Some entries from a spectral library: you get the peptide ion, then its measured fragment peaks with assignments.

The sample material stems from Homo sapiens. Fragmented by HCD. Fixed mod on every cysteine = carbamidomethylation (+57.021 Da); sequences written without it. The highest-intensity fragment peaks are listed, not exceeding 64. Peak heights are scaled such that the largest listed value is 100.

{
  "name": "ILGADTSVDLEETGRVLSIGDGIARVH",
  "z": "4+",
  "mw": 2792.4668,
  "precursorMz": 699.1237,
  "mz": [101.071, 102.055, 110.071, 120.081, 129.066, 129.102, 130.086, 136.076, 147.113, 156.077, 171.113, 199.181, 201.123, 209.104, 217.082, 227.175, 228.135, 229.118, 244.093, 248.161, 250.119, 284.197, 308.171, 317.688, 345.141, 407.241, 482.281, 512.783, 521.284, 587.340, 634.368, 652.393, 706.911, 707.421, 725.427, 747.453, 764.426, 775.941, 816.430, 818.441, 821.935, 824.436, 836.431, 840.463, 856.770, 861.502, 862.484, 877.457, 885.965, 886.954, 904.983, 961.532, 962.518, 967.502, 1016.020, 1016.500, 1019.042, 1024.525, 1068.578, 1069.568, 1112.085, 1162.629, 1461.673, 1462.690],
  "height": [12, 12, 22, 47, 10, 17, 13, 47, 21, 15, 11, 100, 12, 12, 12, 43, 9, 8, 11, 9, 13, 10, 11, 10, 10, 9, 17, 9, 48, 39, 90, 27, 9, 13, 13, 12, 14, 15, 14, 14, 41, 30, 10, 21, 9, 13, 8, 15, 30, 9, 31, 20, 10, 20, 14, 16, 45, 52, 22, 11, 26, 13, 8, 9],
  "ann": ["", "immonium E", "immonium H", "", "", "", "", "", "", "y1", "", "a2", "", "", "", "b2", "", "", "int(GAD)", "", "", "b3", "", "", "int(GADT)", "", "y4", "y10^2", "", "", "", "y6", "", "", "y14^2", "", "", "y15^2", "", "", "", "y8", "", "y16^2", "", "", "", "", "", "", "y17^2", "y18^2", "", "b10-H2O", "", "", "y19^2", "", "y20^2", "", "y21^2", "y22^2", "", ""]
}
Estimated probability: 99%

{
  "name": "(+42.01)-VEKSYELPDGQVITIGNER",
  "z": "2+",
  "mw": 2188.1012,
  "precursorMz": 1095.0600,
  "mz": [134.168, 136.076, 150.430, 175.119, 216.789, 221.548, 223.108, 251.102, 327.862, 380.144, 398.168, 399.232, 475.223, 486.265, 493.235, 588.309, 649.837, 689.355, 778.366, 802.442, 891.461, 901.517, 917.549, 973.997, 1072.587, 1073.048, 1077.519, 1078.059, 1086.066, 1086.582, 1103.535, 1281.635, 1298.671, 1411.755, 1481.824, 1674.435, 1790.882, 2014.995, 2153.882],
  "height": [1, 2, 1, 12, 1, 2, 7, 8, 2, 13, 2, 3, 7, 2, 2, 7, 4, 4, 13, 3, 8, 4, 3, 20, 2, 7, 3, 4, 14, 100, 64, 3, 33, 8, 3, 3, 3, 7, 3],
  "ann": ["", "immonium Y", "", "y1", "", "", "int(SY-CO)", "int(SY)", "", "int(SYE)", "int(PDGQ)", "", "y4", "b4", "", "y5", "y12^2", "y6", "b6", "y7", "b7", "y8", "", "", "", "", "", "", "prec-H2O^2", "y10", "b9", "y12-NH3", "y12", "y13", "", "", "y16", "b18", ""]
}
Estimated probability: 99%

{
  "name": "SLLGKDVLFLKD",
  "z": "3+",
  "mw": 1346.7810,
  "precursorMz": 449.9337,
  "mz": [101.071, 104.053, 109.076, 110.071, 119.049, 120.081, 128.107, 129.102, 136.075, 137.116, 143.117, 147.112, 150.988, 168.014, 173.128, 175.089, 175.119, 185.165, 186.123, 199.180, 201.123, 210.949, 215.102, 227.174, 233.164, 235.144, 242.186, 244.130, 245.112, 261.159, 262.139, 268.978, 283.142, 301.150, 328.186, 360.229, 361.025, 363.023, 375.222, 414.232, 433.089, 475.255, 485.307, 489.789, 513.303, 517.798, 522.292, 566.324, 574.335, 596.336, 598.393, 614.352, 622.866, 626.383, 635.380, 660.362, 672.439, 686.894, 713.420, 734.440, 743.433, 773.451, 849.468, 886.533],
  "height": [2, 3, 5, 6, 5, 29, 3, 90, 7, 9, 2, 2, 7, 8, 100, 2, 4, 1, 12, 4, 21, 1, 2, 2, 6, 4, 9, 1, 5, 5, 29, 3, 1, 2, 4, 1, 8, 12, 9, 6, 1, 2, 4, 1, 7, 4, 12, 2, 4, 2, 2, 6, 4, 3, 7, 2, 4, 2, 6, 4, 3, 5, 5, 3],
  "ann": ["", "", "", "", "", "immonium F", "", "", "", "", "", "", "", "", "a2", "", "", "", "int(GK)", "int(LL-CO)", "b2", "", "int(DV)", "int(LL)", "int(LF-CO)", "", "int(LK)", "y2-H2O", "y2-NH3", "int(LF)", "y2", "", "", "int(GKD)", "int(DVL)", "int(VLF)", "", "", "y3", "int(LGKD)", "", "int(DVLF)", "", "", "", "y9^2", "y4", "", "y10^2", "b6-H2O", "", "b6", "", "", "y5", "", "", "", "b7", "y6", "", "", "y7", ""]
}
Estimated probability: 99%

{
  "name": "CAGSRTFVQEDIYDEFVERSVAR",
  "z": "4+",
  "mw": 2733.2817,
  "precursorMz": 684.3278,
  "mz": [101.071, 102.055, 110.072, 113.071, 120.081, 129.102, 130.087, 133.043, 136.076, 141.066, 147.113, 173.129, 175.119, 187.054, 201.124, 204.080, 228.133, 232.075, 245.076, 258.109, 289.097, 373.136, 376.678, 390.678, 426.213, 440.214, 448.723, 482.275, 504.240, 546.794, 604.308, 613.292, 626.273, 626.773, 633.274, 663.392, 663.888, 675.818, 679.826, 680.078, 680.324, 742.382, 748.944, 752.357, 763.319, 776.400, 780.345, 799.896, 816.409, 819.403, 829.407, 835.079, 851.412, 853.089, 855.403, 855.918, 858.758, 862.395, 864.414, 879.415, 919.437, 919.932, 928.448, 1251.545],
  "height": [22, 14, 15, 13, 44, 17, 10, 30, 41, 17, 16, 16, 20, 12, 24, 79, 9, 30, 9, 13, 9, 8, 21, 21, 12, 13, 9, 21, 12, 65, 43, 17, 11, 11, 9, 11, 16, 9, 15, 34, 21, 60, 9, 11, 9, 9, 39, 72, 12, 8, 26, 100, 16, 11, 11, 10, 28, 10, 79, 52, 12, 32, 31, 13],
  "ann": ["immonium Q", "immonium E", "", "", "immonium F", "", "", "a1", "immonium Y", "", "", "", "y1", "", "", "a2", "int(VQ)", "b2", "int(ED)", "int(QE)", "b3", "int(QED)", "", "b7^2", "", "b8^2", "", "y8^2", "b9^2", "y9^2", "y10^2", "", "b11^2", "b11^2 M+1", "b6", "", "", "", "prec-H2O^4", "prec-NH3^4", "prec-NH3^4 M+1", "y12^2", "", "a7", "b7-NH3", "", "b7", "y13^2", "", "", "", "y21^3", "", "", "", "", "y22^3", "b8-NH3", "y14^2", "b8", "y15-H2O^2", "y15-NH3^2", "y15^2", "b11"]
}
Estimated probability: 99%